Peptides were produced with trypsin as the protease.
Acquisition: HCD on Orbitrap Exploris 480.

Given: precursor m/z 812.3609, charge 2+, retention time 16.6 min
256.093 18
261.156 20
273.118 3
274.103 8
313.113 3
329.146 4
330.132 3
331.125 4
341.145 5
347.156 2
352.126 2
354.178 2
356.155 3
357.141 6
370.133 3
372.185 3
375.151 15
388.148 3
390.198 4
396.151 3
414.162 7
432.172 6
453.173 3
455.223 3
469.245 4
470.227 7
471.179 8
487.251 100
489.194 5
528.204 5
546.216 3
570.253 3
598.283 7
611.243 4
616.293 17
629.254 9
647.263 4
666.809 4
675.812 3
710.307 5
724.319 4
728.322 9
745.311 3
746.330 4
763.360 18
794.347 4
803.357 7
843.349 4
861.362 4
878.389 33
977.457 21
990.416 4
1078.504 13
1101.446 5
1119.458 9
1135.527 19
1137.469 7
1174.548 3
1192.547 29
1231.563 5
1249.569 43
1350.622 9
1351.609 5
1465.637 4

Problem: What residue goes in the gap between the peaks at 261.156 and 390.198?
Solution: The separation is 129.042, consistent with glutamate (E) at residue mass 129.043.

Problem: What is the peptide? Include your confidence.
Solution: GTDTGGGTVDFEPENK (99%)

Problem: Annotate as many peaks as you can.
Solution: y4 (487.251); y12 (1249.569); y7 (878.389); y11 (1192.547); y8 (977.457); y2 (261.156); y10 (1135.527); b3-18 (256.093); y6 (763.360); y5 (616.293); b4 (375.151); y9 (1078.504); b9-18 (728.322); y13 (1350.622); b12-18 (1119.458); b8-18 (629.254); b6-18 (471.179); b3 (274.103); prec-18^2 (803.357); y4-17 (470.227); b5-18 (414.162); y5-18 (598.283); b12 (1137.469); b4-18 (357.141); b5 (432.172); y12-18 (1231.563); b6 (489.194); int PEN (341.145); b7-18 (528.204); y4-18 (469.245); y14 (1465.637); b9 (746.330); b11-18 (990.416); b10-18 (843.349); y13-18^2 (666.809); y3 (390.198); b8 (647.263); b10 (861.362); int DTGG (331.125); y14-18^2 (724.319); y13^2 (675.812); int TGGG (273.118); b7 (546.216); y3-18 (372.185); a4 (347.156)

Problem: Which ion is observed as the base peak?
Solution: The annotation at m/z 487.251 is y4, which stands for the last 4 residues (PENK), charge 1+.

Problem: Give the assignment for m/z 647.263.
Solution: For m/z 647.263, the assignment is b8: the first 8 residues (GTDTGGGT), charge 1+.

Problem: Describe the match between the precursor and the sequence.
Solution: By calculation the m/z is 812.3603, which means an error of +0.8 ppm.

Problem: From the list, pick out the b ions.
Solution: b3, b4, b5, b6, b7, b8, b9, b10 and b12.